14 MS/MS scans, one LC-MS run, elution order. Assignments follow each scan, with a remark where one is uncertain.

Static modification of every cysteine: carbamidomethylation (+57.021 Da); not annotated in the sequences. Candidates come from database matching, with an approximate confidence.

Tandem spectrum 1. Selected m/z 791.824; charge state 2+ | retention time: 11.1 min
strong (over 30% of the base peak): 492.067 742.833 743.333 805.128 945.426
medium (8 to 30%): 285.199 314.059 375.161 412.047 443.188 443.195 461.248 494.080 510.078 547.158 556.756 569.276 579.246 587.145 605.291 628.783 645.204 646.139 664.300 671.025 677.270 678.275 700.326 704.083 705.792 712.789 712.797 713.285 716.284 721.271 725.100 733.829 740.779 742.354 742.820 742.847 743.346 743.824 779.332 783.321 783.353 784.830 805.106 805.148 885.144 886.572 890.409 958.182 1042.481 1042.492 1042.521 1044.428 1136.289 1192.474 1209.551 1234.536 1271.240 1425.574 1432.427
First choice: SAASGS(ph)PGPGEGSAGGEK
Confidence: about even, 60%
Close rivals: SAAS(ph)GSPGPGEGSAGGEK - less likely, 20%
Localization is not certain.
Fragment annotation, assuming the first:
443.19 b6-H3PO4
605.29 y7
677.27 y15 2+
712.79 y16 2+
713.29 y16 2+ M+1
742.83 p-H3PO4 2+
743.33 p-H3PO4 2+ M+1
945.43 y11
1042.48 y12

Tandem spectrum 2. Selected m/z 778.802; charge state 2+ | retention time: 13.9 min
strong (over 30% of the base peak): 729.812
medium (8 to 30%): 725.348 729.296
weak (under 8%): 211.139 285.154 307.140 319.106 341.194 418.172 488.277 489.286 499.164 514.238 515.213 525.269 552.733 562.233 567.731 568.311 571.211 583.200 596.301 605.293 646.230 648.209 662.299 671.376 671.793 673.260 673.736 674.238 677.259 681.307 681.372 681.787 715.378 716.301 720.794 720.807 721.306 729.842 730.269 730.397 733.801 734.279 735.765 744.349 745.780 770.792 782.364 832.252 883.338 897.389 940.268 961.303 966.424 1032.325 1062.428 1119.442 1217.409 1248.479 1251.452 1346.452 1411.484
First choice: PLEGQAEGDS(ph)GECK
Confidence: almost certain, 99%
Modified residues: phosphorylation on S10; Calculated monoisotopic mass: 1555.5862 Da; Matched intensity: 57%; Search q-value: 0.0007; Protein match: Nuclear pore complex protein Nup50 (NUP50, Q9UKX7); Order taken from the database: G4-Q5, S10-E12, C13-K14
Fragment annotation:
307.14 y2
418.17 y3-H2O
525.27 b5
562.23 y5-H3PO4
596.30 b6
673.74 y12 2+
677.26 y6-H3PO4
725.35 b7
729.81 p-H3PO4 2+
730.27 y13 2+
734.28 y7-H3PO4
782.36 b8
832.25 y7
897.39 b9
961.30 y8
966.42 b10-H3PO4
1032.33 y9
1062.43 y10-H3PO4
1119.44 y11-H3PO4
1217.41 y11
1248.48 y12-H3PO4
1346.45 y12

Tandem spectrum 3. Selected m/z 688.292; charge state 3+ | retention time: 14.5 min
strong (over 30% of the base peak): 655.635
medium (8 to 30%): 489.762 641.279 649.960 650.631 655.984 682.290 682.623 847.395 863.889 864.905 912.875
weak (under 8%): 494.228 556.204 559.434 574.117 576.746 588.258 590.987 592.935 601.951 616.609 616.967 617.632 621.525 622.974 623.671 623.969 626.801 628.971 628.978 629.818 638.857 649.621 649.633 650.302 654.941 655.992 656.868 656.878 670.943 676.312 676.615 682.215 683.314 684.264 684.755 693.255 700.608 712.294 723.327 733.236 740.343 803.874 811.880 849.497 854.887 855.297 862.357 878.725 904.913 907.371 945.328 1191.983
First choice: THTTALAGRS(ph)PS(ph)PAS(ph)GRR
Confidence: about even, 55%
Fragment annotation:
489.76 b10-H3PO4 2+
494.23 b5-H2O
655.64 p-H3PO4 3+
682.29 p-H2O 3+
682.62 p-NH3 3+
684.26 y11 2+
723.33 y6
862.36 y15 2+
863.89 y16-H3PO4 2+
912.88 y16 2+

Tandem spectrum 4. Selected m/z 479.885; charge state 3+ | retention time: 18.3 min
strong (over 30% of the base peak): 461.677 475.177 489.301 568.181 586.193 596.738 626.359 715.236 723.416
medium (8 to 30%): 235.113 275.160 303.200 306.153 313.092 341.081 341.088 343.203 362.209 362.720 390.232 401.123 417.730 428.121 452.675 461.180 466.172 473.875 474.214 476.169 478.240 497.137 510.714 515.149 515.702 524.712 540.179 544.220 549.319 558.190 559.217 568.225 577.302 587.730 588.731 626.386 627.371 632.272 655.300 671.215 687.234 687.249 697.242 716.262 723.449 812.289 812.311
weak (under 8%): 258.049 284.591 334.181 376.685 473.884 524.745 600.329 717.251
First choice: PY(ph)SSAEPHVSGVK
Confidence: almost certain, 99%
Modified residues: phosphorylation on Y2; Calculated monoisotopic mass: 1436.6337 Da; Matched intensity: 66%; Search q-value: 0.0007; Protein match: Transcription intermediary factor 1-beta (TRIM28, Q13263); Order taken from the database: P1-Y2, V12-K13
Fragment annotation:
303.20 y3
313.09 a2
341.09 b2
362.21 y7 2+
390.23 y4
417.73 y8-H2O 2+
428.12 b3
466.17 b8-H2O 2+
473.88 p-H2O 3+
474.21 p-NH3 3+
475.18 b8 2+
478.24 internal-PHVSG
489.30 y5
497.14 b4-H2O
515.15 b4
515.70 b9-H2O 2+
524.71 b9 2+
559.22 b10-H2O 2+
568.18 b5-H2O
568.23 b10 2+
586.19 b5
587.73 b11-H2O 2+
596.74 b11 2+
626.36 y6
687.23 a6
715.24 b6
723.42 y7
812.29 b7

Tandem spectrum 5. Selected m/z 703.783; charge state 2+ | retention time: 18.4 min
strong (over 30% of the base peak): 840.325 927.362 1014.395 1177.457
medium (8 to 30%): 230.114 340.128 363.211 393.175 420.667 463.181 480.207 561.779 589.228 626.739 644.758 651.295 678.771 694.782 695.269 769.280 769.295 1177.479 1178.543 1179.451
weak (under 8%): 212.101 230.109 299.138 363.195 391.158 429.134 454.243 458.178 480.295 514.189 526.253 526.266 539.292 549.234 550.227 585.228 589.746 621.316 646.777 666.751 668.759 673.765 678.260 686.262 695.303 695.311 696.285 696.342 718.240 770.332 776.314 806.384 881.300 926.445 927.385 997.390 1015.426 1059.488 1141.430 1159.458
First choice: TQYSSAY(ph)YTSR
Confidence: almost certain, 98%
Modified residues: phosphorylation on Y7; Calculated monoisotopic mass: 1405.5551 Da; Matched intensity: 57%; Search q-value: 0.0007; Protein match: Isoform 3 of Serine/arginine-rich splicing factor 10 (SRSF10, O75494-3); Order taken from the database: T1-Q2, T9-R11
Fragment annotation:
212.10 b2-H2O
230.11 b2
363.20 y3
393.18 b3
420.67 y6 2+
463.18 b4-NH3
480.21 b4
526.27 y4
549.23 b5-H2O
589.23 y9 2+
644.76 y10-NH3 2+
694.78 p-H2O 2+
695.27 p-NH3 2+
769.30 y5
840.33 y6
881.30 b7
927.36 y7
1014.40 y8
1159.46 y9-H2O
1177.46 y9

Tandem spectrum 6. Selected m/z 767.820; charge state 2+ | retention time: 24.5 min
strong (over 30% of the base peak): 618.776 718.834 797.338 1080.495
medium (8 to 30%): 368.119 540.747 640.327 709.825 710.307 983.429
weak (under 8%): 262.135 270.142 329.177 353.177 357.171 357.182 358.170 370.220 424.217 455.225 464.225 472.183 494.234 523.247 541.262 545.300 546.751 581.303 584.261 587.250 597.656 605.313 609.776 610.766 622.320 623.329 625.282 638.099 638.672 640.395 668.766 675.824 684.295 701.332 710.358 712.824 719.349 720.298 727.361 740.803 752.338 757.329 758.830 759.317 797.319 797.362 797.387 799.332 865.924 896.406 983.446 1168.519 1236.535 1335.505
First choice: SIS(ph)SPSVSSETMDK
Confidence: highly likely, 85%
Close rivals: SISS(ph)PSVSSETMDK - less likely, 5%; S(ph)ISSPSVSSETMDK - less likely, 5%
Localization is not certain.
Modified residues: phosphorylation on S3; Calculated monoisotopic mass: 1533.6270 Da; Matched intensity: 66%; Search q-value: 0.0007; Protein match: E3 SUMO-protein ligase RanBP2 (RANBP2, P49792); Order taken from the database: S1-S3, S9-E10, T11-M12, D13-K14
Fragment annotation, assuming the first:
262.14 y2
270.14 b3-H3PO4
357.18 b4-H3PO4
368.12 b3
494.23 y4
540.75 y10 2+
541.26 b6-H3PO4
584.26 y11 2+
618.78 y12-H3PO4 2+
640.33 b7-H3PO4
710.31 y6
718.83 p-H3PO4 2+
720.30 b7-H2O
727.36 b8-H3PO4
758.83 p-H2O 2+
759.32 p-NH3 2+
797.34 y7
896.41 y8
983.43 y9
1080.50 y10
1236.54 y12-H3PO4

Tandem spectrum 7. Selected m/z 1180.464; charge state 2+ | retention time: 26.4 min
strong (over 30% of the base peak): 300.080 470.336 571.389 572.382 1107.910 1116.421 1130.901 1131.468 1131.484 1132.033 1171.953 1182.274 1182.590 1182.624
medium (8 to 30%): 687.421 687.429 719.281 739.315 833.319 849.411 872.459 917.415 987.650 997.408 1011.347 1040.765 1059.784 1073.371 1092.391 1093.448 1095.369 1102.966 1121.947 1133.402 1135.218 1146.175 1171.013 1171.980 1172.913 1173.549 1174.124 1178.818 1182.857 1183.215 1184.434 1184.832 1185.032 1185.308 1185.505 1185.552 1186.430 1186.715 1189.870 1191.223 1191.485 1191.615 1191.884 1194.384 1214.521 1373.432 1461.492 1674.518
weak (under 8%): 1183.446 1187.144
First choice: S(ph)KDEEEDEESDDADDTPILK
Confidence: about even, 40%
Close rivals: SKDEEEDEES(ph)DDADDTPILK - less likely, 30%
Localization is not certain.
Fragment annotation, assuming the first:
470.34 y4
571.39 y5
872.46 y8
1073.37 b9-H3PO4
1131.47 p-H3PO4 2+
1171.95 p-NH3 2+
1373.43 b11
1461.49 b13-H3PO4
1674.52 b14

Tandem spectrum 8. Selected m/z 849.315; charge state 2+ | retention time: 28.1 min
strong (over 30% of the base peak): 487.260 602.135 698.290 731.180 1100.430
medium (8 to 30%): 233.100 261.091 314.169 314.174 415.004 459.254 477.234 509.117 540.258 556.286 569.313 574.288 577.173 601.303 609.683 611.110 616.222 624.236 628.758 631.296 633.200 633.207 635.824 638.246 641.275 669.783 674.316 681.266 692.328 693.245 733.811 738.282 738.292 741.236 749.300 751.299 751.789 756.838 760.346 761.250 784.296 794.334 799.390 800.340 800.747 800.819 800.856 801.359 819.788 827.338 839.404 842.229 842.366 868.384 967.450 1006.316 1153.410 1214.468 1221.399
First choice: VVDYSQFQES(ph)DDAD
Confidence: highly likely, 85%
Modified residues: phosphorylation on S10; Calculated monoisotopic mass: 1696.6142 Da; Matched intensity: 21%; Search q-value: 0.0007; Protein match: Nuclear ubiquitous casein and cyclin-dependent kinase substrate 1 (NUCKS1, Q9H1E3); Order taken from the database: V1-D3, S5-Q6, S10-D14
Fragment annotation:
314.17 b3
477.23 b4
602.14 y5
633.20 y6-H3PO4
674.32 b6-H2O
692.33 b6
731.18 y6
761.25 y7-H3PO4
800.34 p-H3PO4 2+
839.40 b7
967.45 b8
1006.32 y8
1221.40 y10

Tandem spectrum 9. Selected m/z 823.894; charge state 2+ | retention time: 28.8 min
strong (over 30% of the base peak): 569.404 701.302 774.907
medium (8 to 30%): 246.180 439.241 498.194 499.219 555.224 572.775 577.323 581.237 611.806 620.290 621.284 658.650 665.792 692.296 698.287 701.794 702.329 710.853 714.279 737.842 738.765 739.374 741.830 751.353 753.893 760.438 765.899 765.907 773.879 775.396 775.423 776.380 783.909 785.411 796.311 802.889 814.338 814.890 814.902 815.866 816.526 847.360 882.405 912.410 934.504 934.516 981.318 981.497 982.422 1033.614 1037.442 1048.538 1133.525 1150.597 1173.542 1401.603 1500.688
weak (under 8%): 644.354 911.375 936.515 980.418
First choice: TGSDHTNPTS(ph)PLLVK
Confidence: highly likely, 95%
Modified residues: phosphorylation on S10; Calculated monoisotopic mass: 1645.7713 Da; Matched intensity: 36%; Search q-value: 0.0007; Protein match: RalBP1-associated Eps domain-containing protein 1 (REPS1, Q96D71); Order taken from the database: T1-H5, P8-T9, P11-L13
Fragment annotation:
246.18 y2
498.19 b5
569.40 y5
581.24 b6-H2O
692.30 b13-H2O 2+
701.30 b13 2+
741.83 b14-H2O 2+
774.91 p-H3PO4 2+
814.89 p-H2O 2+
911.38 b9
934.50 y8
980.42 b10-H3PO4
1048.54 y9
1401.60 b13
1500.69 b14

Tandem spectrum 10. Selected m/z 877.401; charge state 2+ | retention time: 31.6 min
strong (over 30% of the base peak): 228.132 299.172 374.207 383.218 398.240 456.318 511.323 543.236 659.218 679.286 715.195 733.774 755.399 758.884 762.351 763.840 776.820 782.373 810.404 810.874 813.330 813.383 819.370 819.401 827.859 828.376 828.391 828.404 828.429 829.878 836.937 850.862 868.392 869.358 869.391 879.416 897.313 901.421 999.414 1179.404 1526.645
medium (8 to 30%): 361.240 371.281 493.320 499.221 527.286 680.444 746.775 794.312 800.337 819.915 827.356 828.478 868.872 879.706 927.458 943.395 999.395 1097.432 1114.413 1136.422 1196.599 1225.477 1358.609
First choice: INLGLEDDGVADES(ph)VK
Confidence: less likely, 25%
Fragment annotation:
228.13 b2
398.24 b4
493.32 b5-H2O
511.32 b5
755.40 b7
763.84 y14 2+
827.36 y7
828.40 p-H3PO4 2+
868.39 p-H2O 2+
868.87 p-NH3 2+
901.42 y9-H3PO4
927.46 b9
999.40 y9
1114.41 y10
1225.48 y11-H2O
1526.65 y14

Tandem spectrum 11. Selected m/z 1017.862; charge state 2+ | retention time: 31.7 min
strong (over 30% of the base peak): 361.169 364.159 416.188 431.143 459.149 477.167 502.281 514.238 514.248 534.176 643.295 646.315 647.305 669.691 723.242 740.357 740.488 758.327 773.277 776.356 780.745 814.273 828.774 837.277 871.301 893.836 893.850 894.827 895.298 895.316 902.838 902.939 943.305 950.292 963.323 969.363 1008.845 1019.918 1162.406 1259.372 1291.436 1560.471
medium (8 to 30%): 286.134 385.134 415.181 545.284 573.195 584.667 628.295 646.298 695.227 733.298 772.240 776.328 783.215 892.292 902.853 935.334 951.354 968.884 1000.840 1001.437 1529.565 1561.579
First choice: MESEGGADDS(ph)AEEGDLLDD
Confidence: about even, 60%
Fragment annotation:
459.15 b4-H2O
477.17 b4
573.20 b6-H2O
758.33 y7-H2O
776.33 y7
892.29 b9
968.88 p-H3PO4 2+
1008.85 p-H2O 2+
1259.37 b12
1560.47 b15

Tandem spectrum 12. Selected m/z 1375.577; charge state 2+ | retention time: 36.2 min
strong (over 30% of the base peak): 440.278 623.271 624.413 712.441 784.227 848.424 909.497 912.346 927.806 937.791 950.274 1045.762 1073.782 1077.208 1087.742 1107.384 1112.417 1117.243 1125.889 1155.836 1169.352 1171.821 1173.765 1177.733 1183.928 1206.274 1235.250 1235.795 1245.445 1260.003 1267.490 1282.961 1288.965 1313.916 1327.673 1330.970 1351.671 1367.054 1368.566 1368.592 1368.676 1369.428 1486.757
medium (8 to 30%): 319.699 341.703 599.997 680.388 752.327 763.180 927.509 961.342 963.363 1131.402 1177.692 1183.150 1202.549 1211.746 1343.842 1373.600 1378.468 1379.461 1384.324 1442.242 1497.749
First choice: LAALALASSENSSST(ph)PEECEEMSEK
Confidence: less likely, 25%
Close rivals: LAALALASSENSSS(ph)TPEECEEMSEK - less likely, 15%; LAALALASSENSS(ph)STPEECEEMSEK - less likely, 10%; LAALALASSENS(ph)SSTPEECEEMSEK - less likely, 10%
Localization is not certain.
Fragment annotation, assuming the first:
440.28 b5
623.27 y5
624.41 b7
752.33 y6
909.50 b10-H2O
912.35 y7
927.51 b10
1267.49 y10
1367.05 p-NH3 2+

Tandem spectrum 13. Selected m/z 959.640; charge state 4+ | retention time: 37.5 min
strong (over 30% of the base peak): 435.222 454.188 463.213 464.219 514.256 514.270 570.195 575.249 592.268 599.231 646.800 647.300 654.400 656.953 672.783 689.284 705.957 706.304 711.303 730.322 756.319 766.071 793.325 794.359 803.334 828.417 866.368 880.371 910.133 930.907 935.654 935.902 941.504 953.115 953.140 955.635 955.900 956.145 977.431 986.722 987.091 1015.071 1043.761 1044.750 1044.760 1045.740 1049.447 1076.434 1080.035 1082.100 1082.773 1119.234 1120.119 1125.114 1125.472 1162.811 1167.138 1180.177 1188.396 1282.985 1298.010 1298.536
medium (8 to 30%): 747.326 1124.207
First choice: no peptide assigned

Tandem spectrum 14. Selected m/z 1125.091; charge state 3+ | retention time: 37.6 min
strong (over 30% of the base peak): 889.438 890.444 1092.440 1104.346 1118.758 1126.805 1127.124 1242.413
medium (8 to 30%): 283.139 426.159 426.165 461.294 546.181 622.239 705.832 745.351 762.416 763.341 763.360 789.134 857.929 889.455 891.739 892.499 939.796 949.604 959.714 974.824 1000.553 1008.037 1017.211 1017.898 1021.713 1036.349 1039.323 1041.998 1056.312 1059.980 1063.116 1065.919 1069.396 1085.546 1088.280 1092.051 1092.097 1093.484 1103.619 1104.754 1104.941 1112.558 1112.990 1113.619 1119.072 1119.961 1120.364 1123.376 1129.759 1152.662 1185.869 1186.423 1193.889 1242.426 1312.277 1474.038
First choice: not identified

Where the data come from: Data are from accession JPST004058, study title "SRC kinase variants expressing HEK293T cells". Organism of origin: Homo sapiens. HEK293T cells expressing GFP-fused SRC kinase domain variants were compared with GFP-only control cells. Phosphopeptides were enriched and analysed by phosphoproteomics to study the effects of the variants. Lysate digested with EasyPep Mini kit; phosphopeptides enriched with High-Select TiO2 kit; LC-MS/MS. Conditions of this sample: strain: HEK293T; material: cell lysate; extract: TiO2 phosphopeptide enrichment. Enzymatic digestion was performed using trypsin.